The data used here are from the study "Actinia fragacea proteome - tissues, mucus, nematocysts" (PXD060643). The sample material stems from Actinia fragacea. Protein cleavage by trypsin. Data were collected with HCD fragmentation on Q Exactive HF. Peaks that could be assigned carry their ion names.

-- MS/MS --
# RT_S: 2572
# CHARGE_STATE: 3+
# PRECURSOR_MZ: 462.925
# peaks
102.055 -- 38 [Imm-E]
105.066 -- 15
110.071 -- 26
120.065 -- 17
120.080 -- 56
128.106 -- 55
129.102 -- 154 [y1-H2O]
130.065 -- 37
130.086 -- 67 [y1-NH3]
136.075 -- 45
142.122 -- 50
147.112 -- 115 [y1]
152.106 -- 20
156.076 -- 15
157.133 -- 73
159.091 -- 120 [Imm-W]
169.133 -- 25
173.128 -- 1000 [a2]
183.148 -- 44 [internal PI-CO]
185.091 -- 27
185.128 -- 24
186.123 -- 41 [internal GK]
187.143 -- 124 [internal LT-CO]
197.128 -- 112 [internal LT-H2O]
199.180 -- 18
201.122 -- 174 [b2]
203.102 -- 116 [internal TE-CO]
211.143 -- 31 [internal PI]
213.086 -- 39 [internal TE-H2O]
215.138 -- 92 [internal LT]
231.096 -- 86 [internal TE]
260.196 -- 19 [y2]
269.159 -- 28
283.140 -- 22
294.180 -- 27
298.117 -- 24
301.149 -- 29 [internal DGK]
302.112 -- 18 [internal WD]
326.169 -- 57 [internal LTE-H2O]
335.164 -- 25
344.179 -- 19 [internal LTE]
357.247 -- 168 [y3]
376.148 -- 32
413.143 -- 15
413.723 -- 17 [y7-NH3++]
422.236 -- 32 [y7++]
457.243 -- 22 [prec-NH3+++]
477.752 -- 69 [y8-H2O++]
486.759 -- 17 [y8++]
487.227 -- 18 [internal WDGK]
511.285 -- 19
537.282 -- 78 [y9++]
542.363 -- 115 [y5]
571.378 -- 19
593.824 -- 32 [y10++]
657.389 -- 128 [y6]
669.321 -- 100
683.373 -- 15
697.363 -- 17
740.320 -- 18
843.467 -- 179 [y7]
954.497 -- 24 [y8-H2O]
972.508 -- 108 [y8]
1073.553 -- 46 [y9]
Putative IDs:
- SILTEWDGKPIK	99%
Modifications: none | Bond coverage: 9 of 11 | Protein match: Uncharacterized protein LOC116292208 isoform X1 (LOC116292208, A0A6P8HRL9) | Location: 783-794 | Order not fixed by the main ion series: S1-I2, G8-K9